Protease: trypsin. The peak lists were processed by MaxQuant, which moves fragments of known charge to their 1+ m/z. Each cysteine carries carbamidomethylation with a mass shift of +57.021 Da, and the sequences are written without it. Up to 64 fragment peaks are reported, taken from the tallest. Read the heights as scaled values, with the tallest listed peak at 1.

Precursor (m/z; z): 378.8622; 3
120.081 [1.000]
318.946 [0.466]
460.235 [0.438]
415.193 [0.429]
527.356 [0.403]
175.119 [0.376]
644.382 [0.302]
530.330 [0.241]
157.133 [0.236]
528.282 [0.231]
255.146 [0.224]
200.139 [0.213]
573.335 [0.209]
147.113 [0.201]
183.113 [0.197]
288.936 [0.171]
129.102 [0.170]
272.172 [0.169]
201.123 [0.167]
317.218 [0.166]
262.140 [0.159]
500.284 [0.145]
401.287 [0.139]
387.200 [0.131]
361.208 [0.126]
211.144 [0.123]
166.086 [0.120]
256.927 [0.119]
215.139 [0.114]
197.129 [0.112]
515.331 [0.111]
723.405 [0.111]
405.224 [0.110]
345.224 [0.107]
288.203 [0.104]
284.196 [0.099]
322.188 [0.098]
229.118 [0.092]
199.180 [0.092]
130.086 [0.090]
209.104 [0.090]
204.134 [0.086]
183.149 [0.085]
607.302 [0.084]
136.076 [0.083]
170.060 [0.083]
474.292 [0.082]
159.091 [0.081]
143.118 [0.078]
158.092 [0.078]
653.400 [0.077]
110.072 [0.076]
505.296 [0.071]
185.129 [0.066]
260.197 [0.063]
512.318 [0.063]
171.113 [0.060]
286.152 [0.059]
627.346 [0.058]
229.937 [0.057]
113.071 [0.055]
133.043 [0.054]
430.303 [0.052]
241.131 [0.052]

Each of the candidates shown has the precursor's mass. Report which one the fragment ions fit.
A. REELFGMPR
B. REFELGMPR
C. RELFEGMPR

Answer: A

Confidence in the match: 0.99
Interpreted peaks:
- y1+, 175.119
- y2+, 272.172
- y4+, 460.235
- y5+, 607.302
- b2+, 286.152
- b3+, 415.193
- b4+, 528.282
- y1-NH3+, 158.092
- y2-NH3+, 255.146
- a3+, 387.200
- a4+, 500.284
- immonium F, 120.081